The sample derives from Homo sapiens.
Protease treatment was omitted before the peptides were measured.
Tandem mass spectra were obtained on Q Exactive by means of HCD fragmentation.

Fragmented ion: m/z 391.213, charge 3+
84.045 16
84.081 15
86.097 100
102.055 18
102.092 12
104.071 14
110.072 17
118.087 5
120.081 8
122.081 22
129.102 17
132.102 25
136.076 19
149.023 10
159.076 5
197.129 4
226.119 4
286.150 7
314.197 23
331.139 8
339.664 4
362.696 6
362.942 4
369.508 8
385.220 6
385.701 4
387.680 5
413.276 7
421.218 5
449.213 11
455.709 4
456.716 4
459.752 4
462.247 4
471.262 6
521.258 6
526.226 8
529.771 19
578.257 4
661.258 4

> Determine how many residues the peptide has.
The peptide is 9 residues long.

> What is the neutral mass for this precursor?
In daltons, 1170.617, from (m/z − 1.00728) × 3.

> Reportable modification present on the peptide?
No, none.

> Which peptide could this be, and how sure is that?
IDREFHNKL
Confidence in the match: 0.98

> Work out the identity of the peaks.
84.045 is immonium E-H2O | 84.081 is immonium K-NH3 | 86.097 is immonium L/I | 102.055 is immonium E | 110.072 is immonium H | 120.081 is immonium F | 132.102 is y1 | 385.220 is b3 | 385.701 is y6-NH3^2 | 456.716 is b7^2 | 521.258 is y8-NH3^2 | 529.771 is y8^2

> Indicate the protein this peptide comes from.
Protein LSM14 homolog A (LSM14A, Q8ND56), residues 310 to 318.

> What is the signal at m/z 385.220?
m/z 385.220 is due to b3, that is, the first 3 residues (IDR), charge 1+.